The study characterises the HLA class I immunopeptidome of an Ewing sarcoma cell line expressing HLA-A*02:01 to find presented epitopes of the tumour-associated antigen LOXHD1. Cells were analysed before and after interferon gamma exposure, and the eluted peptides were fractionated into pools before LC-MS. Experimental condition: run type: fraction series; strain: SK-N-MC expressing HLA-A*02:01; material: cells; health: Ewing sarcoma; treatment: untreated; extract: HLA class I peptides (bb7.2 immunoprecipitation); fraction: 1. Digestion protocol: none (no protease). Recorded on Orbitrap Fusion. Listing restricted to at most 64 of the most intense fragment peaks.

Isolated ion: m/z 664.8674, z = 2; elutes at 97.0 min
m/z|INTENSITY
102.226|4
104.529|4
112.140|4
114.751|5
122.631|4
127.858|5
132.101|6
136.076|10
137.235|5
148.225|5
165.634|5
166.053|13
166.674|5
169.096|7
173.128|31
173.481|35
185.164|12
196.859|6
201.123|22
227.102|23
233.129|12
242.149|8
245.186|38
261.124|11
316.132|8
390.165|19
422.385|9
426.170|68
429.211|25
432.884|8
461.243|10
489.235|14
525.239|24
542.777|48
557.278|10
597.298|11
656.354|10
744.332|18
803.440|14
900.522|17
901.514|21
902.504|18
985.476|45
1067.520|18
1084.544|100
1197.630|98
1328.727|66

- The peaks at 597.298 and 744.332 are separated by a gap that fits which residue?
  The separation is 147.034, consistent with methionine (M) with oxidation at residue mass 147.035.

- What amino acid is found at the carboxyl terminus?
  L/I (leucine or isoleucine).

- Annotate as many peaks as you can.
  132.101 is y1 | 245.186 is y2 | 900.522 is y8 | 201.123 is b2 | 429.211 is b4 | 597.298 is b6 | 744.332 is b7 | 985.476 is b9 | 1084.544 is b10 | 1197.630 is b11 | 1067.520 is b10-NH3 | 173.128 is a2 | 656.354 is precursor-NH3++ | 1328.727 is precursor | 169.096 is int PA | 242.149 is int LQ | 261.124 is int M(ox)L | 316.132 is int PAM(ox) | 557.278 is int PAM(ox)LQ

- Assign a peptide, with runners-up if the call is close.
  1. SLNNPAM(ox)LQVLL (confidence 0.99)